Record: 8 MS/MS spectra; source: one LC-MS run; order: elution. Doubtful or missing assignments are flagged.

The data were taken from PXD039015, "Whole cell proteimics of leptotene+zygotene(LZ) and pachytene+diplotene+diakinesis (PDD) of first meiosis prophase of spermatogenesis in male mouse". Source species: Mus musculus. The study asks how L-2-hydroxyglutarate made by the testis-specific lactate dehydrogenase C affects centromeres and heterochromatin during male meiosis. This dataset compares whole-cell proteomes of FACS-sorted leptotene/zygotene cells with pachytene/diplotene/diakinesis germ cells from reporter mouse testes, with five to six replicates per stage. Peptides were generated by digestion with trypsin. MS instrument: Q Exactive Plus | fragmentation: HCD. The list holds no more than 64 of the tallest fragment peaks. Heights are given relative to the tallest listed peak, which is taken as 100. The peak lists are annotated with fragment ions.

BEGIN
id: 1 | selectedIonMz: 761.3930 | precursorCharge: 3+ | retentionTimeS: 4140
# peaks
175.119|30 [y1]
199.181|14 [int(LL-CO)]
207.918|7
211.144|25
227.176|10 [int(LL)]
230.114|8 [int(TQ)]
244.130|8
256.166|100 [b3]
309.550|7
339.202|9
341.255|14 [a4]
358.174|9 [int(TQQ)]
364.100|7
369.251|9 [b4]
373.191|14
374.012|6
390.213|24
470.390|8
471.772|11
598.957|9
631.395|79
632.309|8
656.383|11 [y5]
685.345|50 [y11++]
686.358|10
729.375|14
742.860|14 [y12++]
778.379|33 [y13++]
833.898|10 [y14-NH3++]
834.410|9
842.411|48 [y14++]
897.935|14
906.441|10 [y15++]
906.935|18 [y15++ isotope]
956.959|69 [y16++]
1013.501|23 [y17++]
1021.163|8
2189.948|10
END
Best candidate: AALLTQQADSPEDREPQQKR as its M+1 isotope
Probability: 0.90
Other possibilities: none
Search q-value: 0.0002 | Order not shown by the fragments: A1-L3, S10-E15, P16-K19

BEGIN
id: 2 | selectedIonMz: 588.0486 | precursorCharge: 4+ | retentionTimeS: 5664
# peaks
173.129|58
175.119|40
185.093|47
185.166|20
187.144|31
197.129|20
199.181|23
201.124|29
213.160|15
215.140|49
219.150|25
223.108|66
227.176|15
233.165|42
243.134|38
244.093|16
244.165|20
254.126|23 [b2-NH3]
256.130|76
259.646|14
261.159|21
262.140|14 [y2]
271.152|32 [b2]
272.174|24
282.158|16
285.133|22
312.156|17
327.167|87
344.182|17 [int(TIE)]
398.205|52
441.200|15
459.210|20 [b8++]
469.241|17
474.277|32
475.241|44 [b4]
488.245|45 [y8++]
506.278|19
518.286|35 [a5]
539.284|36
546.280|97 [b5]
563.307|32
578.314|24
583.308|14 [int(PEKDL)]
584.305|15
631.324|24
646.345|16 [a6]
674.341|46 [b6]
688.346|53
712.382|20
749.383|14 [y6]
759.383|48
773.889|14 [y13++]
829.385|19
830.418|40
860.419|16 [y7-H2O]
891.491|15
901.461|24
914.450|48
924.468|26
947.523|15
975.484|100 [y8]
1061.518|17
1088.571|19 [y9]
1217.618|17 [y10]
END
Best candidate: NRFGAQQDTIEIPEKDLMDK as its M+1 isotope
Probability: 0.99
Other possibilities: none
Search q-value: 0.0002 | Order not shown by the fragments: N1-R2, F3-G4, T9-I10, P13-E14, K15-M18, D19-K20

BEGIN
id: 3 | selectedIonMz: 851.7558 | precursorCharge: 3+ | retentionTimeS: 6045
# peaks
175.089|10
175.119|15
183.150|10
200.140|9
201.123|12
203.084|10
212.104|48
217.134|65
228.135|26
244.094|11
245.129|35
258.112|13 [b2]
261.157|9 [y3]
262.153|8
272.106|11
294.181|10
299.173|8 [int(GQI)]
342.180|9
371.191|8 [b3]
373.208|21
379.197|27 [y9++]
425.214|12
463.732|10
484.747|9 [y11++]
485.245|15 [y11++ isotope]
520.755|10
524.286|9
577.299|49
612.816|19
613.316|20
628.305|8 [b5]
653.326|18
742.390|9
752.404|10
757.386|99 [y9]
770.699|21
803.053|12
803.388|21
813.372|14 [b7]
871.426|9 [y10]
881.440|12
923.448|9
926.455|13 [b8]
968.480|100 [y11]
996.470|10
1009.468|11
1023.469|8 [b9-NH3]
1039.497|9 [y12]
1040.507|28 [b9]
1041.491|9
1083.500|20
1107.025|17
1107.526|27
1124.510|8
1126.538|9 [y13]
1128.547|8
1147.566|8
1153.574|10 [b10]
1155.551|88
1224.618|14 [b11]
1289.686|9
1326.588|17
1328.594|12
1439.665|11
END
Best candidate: QEIQEGQINIAMASAPNPPSSGAGGK as its M+1 isotope
Probability: 0.99
Other possibilities: none
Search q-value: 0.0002 | Order not shown by the fragments: Q1-E2, Q4-E5, G6-Q7, M12-A13, P18-A23, G24-K26

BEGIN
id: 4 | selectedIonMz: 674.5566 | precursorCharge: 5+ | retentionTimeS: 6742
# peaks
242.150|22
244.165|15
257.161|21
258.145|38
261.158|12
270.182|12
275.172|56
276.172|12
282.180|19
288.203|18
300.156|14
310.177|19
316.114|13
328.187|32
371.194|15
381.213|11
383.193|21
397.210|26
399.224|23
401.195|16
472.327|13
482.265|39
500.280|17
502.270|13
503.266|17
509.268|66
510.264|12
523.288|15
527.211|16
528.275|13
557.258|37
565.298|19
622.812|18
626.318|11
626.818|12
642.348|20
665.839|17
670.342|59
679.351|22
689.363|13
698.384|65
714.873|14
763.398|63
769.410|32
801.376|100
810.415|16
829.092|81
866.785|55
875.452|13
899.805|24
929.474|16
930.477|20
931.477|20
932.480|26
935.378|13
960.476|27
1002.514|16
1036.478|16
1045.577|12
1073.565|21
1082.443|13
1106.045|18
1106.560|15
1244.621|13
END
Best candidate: unknown

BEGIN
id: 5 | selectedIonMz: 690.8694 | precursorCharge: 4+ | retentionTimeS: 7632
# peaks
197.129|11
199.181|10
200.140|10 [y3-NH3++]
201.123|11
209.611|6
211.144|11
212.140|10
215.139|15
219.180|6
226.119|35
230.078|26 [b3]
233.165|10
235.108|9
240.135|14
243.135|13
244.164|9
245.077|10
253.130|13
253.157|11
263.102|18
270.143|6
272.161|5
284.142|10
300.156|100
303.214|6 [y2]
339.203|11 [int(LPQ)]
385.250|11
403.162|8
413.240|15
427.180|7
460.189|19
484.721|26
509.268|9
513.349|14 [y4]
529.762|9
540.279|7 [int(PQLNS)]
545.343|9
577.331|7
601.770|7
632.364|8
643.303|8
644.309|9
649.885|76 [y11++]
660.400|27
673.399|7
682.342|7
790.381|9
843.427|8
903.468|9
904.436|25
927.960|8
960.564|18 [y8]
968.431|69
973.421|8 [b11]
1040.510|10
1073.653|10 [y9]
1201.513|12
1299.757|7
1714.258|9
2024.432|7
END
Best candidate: GGDESIGKGDGLDFLPQLNSVFPLRK as its M+1 isotope
Probability: 0.90
Other possibilities: none
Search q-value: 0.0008 | Order not shown by the fragments: G1-D3, E4-G11, L12-L15, P16-Q17, N19-F22, P23-L24, R25-K26

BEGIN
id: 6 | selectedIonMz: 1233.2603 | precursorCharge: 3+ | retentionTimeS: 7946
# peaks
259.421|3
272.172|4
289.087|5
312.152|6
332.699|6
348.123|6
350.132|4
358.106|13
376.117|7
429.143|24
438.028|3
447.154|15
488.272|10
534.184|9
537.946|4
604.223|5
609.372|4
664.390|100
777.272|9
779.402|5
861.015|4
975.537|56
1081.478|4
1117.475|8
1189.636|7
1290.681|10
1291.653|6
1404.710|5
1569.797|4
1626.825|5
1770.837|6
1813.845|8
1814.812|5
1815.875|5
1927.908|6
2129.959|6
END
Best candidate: unidentified

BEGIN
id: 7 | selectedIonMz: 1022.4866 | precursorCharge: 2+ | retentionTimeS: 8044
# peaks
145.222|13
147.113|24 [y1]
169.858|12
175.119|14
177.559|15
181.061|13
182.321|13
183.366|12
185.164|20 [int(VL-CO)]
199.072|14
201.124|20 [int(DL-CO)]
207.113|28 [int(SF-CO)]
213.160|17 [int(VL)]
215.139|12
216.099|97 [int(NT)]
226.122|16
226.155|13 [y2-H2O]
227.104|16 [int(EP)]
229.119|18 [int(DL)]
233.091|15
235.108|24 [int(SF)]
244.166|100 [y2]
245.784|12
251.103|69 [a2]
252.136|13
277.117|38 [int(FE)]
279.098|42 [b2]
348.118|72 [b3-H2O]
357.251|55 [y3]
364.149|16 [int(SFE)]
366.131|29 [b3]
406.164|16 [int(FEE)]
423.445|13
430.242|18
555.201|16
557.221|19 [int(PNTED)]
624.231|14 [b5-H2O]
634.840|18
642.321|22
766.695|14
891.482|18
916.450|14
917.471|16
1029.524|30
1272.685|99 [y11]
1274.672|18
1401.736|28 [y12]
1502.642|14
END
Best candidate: DYSFEEPNTEDLFVLPK as its M+1 isotope
Probability: 0.90
Other possibilities: none
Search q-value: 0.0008 | Order not shown by the fragments: D1-Y2, F4-E5, P7-V14

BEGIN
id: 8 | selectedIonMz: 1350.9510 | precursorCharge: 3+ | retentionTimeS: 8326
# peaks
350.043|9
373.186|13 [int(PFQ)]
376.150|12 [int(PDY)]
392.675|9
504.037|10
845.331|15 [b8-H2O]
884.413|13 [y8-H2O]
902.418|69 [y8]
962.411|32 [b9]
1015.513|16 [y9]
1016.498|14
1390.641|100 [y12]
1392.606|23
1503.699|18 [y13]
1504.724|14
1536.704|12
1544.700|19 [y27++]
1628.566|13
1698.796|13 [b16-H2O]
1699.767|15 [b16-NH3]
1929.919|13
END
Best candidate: SESGEEMLVPFQDAPVEVEENTELPDYLPEDESPTK as its M+1 isotope
Probability: 0.60
Other possibilities: none